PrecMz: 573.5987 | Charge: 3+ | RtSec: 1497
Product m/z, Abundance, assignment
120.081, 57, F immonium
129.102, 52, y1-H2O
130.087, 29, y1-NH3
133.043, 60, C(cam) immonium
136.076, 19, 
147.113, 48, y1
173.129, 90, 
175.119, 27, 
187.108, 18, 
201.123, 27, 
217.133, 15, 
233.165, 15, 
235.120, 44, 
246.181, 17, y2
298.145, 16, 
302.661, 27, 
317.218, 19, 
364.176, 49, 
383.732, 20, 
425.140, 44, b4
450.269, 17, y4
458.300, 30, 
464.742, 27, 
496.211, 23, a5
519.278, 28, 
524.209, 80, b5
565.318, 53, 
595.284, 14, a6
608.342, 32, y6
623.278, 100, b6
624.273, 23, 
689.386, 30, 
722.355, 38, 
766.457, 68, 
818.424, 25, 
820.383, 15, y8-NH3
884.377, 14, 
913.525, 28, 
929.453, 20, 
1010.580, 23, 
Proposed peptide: DGDHVVVC(cam)DNGTGFVK (confident)
PTMs: carbamidomethylation on C8
Error: +0.7 ppm
Explained intensity: 43%
Species: Echinococcus multilocularis

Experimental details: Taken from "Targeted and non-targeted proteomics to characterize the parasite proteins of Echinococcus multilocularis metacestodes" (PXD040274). Taxonomy: Echinococcus multilocularis. The sample: material: metacestode vesicle tissue; method: nanoLC C18, Q Exactive, data-dependent label-free. Protease for the digest: trypsin. Peptides were fragmented with HCD.